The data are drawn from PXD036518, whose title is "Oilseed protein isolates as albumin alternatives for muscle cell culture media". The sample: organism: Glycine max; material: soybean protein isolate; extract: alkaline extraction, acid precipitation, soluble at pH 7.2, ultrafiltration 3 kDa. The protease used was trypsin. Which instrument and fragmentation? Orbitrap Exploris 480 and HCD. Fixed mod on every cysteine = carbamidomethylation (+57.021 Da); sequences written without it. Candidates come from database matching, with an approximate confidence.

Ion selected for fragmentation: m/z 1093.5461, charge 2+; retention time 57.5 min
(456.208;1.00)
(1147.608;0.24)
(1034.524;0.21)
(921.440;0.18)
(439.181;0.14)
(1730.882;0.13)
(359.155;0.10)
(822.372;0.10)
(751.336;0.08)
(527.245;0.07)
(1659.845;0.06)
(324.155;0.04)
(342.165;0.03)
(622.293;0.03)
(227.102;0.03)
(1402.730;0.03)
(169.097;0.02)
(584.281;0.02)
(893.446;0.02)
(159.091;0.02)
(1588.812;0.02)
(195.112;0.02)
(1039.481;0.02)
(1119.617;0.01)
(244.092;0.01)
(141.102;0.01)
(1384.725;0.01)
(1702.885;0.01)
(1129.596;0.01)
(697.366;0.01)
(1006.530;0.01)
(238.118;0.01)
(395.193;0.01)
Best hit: AVDAQHEAVILPSAWAAPPEN (prob. 99%)
Formula: C98H148N26O31
Calculated monoisotopic mass: 2185.0804 Da
Precursor mass error: -1.3 ppm
Share of listed intensity explained: 98%
Bond coverage: 11 of 20
Measured neutral mass: 2185.078 Da
Residues the ladder does not order: A1-H6, P12-A14, P19-N21
Peak assignments:
y3 359.155
y4 456.208
y5 527.245
y10 1039.481
b6 622.293
b7 751.336
b8 822.372
b9 921.440
b10 1034.524
b11 1147.608
b14 1402.730
b15 1588.812
b16 1659.845
b17 1730.882
y2-H2O 244.092
y4-NH3 439.181
b11-H2O 1129.596
b14-H2O 1384.725
a9 893.446
a10 1006.530
a11 1119.617
a17 1702.885
internal-AP-CO 141.102
internal-AP 169.097
internal-PP 195.112
internal-PE 227.102
internal-PPE 324.155
internal-APPE 395.193
internal-PSAWAA 584.281
imm. W 159.091